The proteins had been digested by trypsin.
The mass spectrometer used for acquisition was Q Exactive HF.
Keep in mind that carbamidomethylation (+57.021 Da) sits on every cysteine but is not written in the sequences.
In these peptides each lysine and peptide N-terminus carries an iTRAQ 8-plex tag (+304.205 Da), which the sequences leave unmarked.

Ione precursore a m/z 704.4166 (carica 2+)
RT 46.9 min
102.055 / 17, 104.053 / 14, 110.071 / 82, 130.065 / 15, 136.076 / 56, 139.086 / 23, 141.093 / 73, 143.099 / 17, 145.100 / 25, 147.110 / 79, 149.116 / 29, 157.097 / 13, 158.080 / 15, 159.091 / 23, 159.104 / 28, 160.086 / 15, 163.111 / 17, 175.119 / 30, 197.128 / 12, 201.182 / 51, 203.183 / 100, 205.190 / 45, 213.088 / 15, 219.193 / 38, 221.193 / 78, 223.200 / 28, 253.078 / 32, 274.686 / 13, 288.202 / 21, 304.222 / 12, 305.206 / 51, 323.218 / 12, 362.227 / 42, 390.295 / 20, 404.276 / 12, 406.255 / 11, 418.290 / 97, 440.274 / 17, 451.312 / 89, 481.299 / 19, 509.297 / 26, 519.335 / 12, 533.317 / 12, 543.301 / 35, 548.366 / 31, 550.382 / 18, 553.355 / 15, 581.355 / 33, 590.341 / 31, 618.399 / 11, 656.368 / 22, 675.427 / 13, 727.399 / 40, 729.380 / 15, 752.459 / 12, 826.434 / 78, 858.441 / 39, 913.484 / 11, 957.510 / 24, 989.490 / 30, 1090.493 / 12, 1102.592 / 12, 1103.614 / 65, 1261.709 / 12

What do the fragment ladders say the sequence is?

For the precursor at m/z 704.4166 in charge state 2+, the neutral mass is 1406.819 Da.

Starting from water plus a proton (19.018), the y series reads from the C-terminus:
y1 451.312: +432.294 = K(+304.21)
y2 550.382: +99.070 = V
y4 752.459: +202.077 = tentatively A + M, or D + S, or T + T, order unknown
How far from the last y ion to MH+? 655.37 = a gap that this step does not resolve

b series, reading in from the N-terminus, initial value a proton (1.007):
b1 362.227: +361.220 = G with the terminal +304.21
b2 509.297: +147.070 = F
b3 656.368: +147.071 = F
b4 727.399: +71.031 = A
b5 858.441: +131.042 = M
b6 957.510: +99.069 = V
From the last b ion up to MH+ less water: 432.31 = K(+304.21)

The matched peptide is GFFAMVK, calculated mass 1406.821 Da.

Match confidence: 99%
Explained peaks: 104.05: imm M, 362.23: b1, 451.31: y1, 481.30: a2, 509.30: b2, 550.38: y2, 656.37: b3, 727.40: b4, 752.46: y4, 858.44: b5, 957.51: b6